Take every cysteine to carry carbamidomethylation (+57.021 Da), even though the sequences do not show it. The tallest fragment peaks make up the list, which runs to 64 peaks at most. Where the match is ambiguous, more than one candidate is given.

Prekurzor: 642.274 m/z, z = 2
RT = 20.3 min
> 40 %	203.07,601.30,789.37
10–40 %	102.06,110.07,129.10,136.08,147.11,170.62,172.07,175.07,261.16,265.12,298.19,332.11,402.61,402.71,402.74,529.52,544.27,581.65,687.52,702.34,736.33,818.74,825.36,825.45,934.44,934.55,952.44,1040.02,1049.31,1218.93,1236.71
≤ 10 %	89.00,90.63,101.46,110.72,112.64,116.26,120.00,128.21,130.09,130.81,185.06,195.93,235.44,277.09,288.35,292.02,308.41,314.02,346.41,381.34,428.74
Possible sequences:
1. SDEYSTGPGEGGK (almost certain)
Modified residues: none | Share of listed intensity explained: 52% | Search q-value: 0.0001 | Source protein: Polypeptide N-acetylgalactosaminyltransferase (A0A3Q0KBU6) | Residues: 180-192 | Species: Schistosoma mansoni | Residues whose order the peaks leave open: S1-D2, P8-E10
Marked peaks: 147.11 (y1), 261.16 (y3), 544.27 (y6), 601.30 (y7), 702.34 (y8), 789.37 (y9), 952.44 (y10), 203.07 (b2), 332.11 (b3), 129.10 (y1-H2O), 130.09 (y1-NH3), 185.06 (b2-H2O), 175.07 (a2), 102.06 (imm. E), 136.08 (imm. Y)

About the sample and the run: Organism: Schistosoma mansoni. Conditions of this sample: material: esophageal fragment; time: adult, 45 days after mouse infection. Protein cleavage by trypsin.